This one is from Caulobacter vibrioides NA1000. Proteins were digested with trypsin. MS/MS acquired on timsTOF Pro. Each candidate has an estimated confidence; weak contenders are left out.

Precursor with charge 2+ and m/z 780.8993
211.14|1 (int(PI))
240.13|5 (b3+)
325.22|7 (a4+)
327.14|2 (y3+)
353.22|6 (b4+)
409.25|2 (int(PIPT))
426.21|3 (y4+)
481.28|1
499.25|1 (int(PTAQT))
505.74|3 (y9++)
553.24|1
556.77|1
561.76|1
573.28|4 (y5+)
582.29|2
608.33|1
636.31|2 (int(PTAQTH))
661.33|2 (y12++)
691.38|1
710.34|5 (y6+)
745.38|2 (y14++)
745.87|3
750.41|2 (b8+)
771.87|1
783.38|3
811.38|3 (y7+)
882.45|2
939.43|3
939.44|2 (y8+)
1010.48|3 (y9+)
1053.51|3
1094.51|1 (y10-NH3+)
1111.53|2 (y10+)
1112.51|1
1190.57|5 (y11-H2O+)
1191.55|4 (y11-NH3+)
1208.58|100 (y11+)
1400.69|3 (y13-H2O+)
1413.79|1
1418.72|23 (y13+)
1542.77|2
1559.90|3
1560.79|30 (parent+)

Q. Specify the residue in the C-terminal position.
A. Residue: histidine (H).

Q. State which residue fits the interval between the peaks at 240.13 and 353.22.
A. gap=113.09; residue=leucine or isoleucine (L/I); residue mass=113.08

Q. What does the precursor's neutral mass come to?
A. Applying (m/z − 1.00728) × 2 yields 1559.784 Da.

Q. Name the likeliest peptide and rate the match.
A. AAPIPTAQTHFVNGH
Chance of being right: 0.99

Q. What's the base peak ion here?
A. The ion observed at m/z 1208.58 is y11+. It represents the last 11 residues (PTAQTHFVNGH), charge 1+.

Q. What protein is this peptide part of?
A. Peptide methionine sulfoxide reductase MsrA 1 (msrA1, Q9A9I6), residues 21 to 35.